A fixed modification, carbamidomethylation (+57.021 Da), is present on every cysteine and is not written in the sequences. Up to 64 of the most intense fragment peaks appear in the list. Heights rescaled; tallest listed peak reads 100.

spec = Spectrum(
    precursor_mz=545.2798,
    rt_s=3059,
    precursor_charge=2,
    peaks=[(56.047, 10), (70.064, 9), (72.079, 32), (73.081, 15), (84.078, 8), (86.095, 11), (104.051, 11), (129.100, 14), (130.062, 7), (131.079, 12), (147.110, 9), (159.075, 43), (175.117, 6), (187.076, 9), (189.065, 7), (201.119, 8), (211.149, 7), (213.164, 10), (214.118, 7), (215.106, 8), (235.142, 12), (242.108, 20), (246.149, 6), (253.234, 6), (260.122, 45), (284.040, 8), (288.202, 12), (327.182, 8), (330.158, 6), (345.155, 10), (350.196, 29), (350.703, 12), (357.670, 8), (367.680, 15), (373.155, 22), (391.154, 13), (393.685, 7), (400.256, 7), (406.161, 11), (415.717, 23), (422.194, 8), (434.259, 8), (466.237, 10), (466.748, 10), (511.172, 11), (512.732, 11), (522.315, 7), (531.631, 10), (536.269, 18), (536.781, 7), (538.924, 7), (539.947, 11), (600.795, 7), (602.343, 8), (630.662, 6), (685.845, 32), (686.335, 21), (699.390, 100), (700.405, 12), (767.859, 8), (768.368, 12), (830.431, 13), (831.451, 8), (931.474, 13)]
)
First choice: SATMPQWIR
Chance of being right: 0.99
Mods: none | Molecular formula: C48H76N14O13S | Theoretical neutral mass: 1088.5437 Da | Precursor mass error: +1.2 ppm | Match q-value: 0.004 | Specificity: one end was not made by the enzyme | Order not shown by the fragments: S1-A2, Q6-W7
Explained peaks:
m/z 70.064: imm P
m/z 86.095: imm L/I
m/z 104.051: imm M
m/z 131.079: a2
m/z 159.075: b2
m/z 175.117: y1
m/z 242.108: b3-H2O
m/z 260.122: b3
m/z 288.202: y2
m/z 350.196: y5++
m/z 373.155: b4-H2O
m/z 391.154: b4
m/z 415.717: y6++
m/z 466.237: y7++
m/z 536.269: p-H2O++
m/z 602.343: y4
m/z 699.390: y5
m/z 830.431: y6
m/z 931.474: y7

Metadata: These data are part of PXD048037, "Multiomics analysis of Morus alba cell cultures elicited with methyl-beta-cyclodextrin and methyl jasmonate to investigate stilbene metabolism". Organism(s): Morus alba. The sample: material: suspension culture cells; extract: total protein, phenol extraction, tryptic digest. Proteins were digested with trypsin. Recorded with CID fragmentation (instrument: 6550 iFunnel Q-TOF LC/MS).